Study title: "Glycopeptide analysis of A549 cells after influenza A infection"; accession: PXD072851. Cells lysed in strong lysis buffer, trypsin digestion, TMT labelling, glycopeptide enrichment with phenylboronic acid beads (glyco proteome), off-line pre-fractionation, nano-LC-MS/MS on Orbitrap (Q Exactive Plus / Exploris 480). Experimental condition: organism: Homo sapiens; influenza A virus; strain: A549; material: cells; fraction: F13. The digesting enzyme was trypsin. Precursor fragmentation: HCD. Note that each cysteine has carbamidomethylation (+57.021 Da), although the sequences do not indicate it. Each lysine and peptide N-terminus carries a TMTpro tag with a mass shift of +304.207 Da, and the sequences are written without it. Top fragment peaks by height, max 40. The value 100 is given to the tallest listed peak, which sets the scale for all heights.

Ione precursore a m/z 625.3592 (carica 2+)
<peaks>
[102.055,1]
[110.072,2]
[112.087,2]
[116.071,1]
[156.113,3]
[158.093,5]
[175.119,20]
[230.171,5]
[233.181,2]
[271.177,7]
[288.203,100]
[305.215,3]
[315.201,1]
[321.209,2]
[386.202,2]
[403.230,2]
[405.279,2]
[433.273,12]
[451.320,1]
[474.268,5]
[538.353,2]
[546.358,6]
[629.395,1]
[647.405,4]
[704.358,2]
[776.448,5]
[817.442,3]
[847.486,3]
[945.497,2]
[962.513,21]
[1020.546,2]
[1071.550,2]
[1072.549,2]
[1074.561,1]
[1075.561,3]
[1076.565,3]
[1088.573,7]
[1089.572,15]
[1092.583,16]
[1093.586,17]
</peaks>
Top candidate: QLTEADLR
Match confidence: almost certain
Formula: C47[13C]7H93N13[15N]2O18 | Explained intensity: 69% | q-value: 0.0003 | Taxon: Homo sapiens
Peak assignments: 175.119 is y1; 288.203 is y2; 403.230 is y3; 474.268 is y4; 704.358 is y6; 817.442 is y7; 433.273 is b1; 546.358 is b2; 647.405 is b3; 776.448 is b4; 847.486 is b5; 962.513 is b6; 158.093 is y1-NH3; 271.177 is y2-NH3; 386.202 is y3-NH3; 629.395 is b3-H2O; 405.279 is a1; 102.055 is imm. E; 112.087 is imm. R-NH3; 305.215 is tag ion